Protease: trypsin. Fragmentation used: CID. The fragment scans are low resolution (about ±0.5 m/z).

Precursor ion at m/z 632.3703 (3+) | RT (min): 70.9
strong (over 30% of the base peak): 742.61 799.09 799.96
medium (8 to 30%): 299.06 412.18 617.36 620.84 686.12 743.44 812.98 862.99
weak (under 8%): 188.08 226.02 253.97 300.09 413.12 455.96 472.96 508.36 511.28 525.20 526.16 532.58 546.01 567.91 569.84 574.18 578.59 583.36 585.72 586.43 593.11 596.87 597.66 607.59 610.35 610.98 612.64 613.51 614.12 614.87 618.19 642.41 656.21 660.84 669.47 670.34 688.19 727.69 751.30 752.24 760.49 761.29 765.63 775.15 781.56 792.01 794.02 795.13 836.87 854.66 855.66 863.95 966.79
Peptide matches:
1) (cam)-LQILSLRDNDLISLPK	0.85
Mods: carbamidomethylation on the N-terminus
Molecular formula: C84H147N23O26
Monoisotopic mass: 1894.0888 Da
Error: +0.2 ppm
Share of listed intensity explained: 52%
Bond coverage: 6 of 15
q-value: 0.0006
Neutral mass: 1894.089 Da
Stretches of unproven order: L6-D10, L11-K16
Peaks accounted for: 299.06: b2 | 412.18: b3 | 413.12: b3 13C | 613.51: b10++ | 642.41: y11++ | 686.12: y12++ | 742.61: y13++ | 799.09: y14++ | 862.99: y15++